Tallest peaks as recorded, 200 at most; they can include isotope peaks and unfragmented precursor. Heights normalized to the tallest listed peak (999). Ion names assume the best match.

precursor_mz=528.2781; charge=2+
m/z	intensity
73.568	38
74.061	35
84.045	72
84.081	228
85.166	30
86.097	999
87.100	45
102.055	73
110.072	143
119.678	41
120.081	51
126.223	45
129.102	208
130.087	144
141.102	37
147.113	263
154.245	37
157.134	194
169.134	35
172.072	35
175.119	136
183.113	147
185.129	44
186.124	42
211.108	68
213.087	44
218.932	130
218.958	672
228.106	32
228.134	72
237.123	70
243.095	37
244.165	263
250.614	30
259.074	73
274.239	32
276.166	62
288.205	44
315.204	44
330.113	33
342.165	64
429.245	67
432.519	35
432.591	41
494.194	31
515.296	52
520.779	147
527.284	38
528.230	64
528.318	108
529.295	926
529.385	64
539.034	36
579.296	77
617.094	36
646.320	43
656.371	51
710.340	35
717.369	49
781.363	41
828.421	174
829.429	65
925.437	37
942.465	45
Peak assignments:
* 86.097 = L/I immonium
* 147.113 = y1
* 244.165 = y2
* 84.081 = K-NH3 immonium
* 129.102 = y1-H2O
* 828.421 = y8
* 130.087 = y1-NH3
* 84.045 = Q-NH3 immonium
* 228.134 = b2
* 211.108 = b2-NH3
* 429.245 = y4
* 829.429 = y8 M+1
* 656.371 = y6
* 942.465 = y9
* 87.100 = L/I immonium M+1
* 315.204 = y3
* 925.437 = y9-NH3
First choice: LNGDQVNAPK - 0.99
Elemental formula: C44H74N14O16
Calculated mass: 1054.5407 Da
Precursor mass error: +0.9 ppm
Explained intensity: 40%
Bond coverage: 7 of 9
From protein: GH09623p (Dmel\CG6330, Q9VBA0)
Species: Drosophila melanogaster
Precursor neutral mass: 1054.542 Da
Stretches of unproven order: G3-D4, Q5-V6

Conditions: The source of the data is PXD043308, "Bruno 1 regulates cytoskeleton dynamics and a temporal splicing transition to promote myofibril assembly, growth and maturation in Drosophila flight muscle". The specimen is from Drosophila melanogaster. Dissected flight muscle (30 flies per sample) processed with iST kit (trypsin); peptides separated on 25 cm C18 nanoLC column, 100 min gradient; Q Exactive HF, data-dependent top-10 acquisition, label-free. The proteins were cleaved with trypsin. The mass spectrometer used was Q Exactive HF, with HCD as the fragmentation method.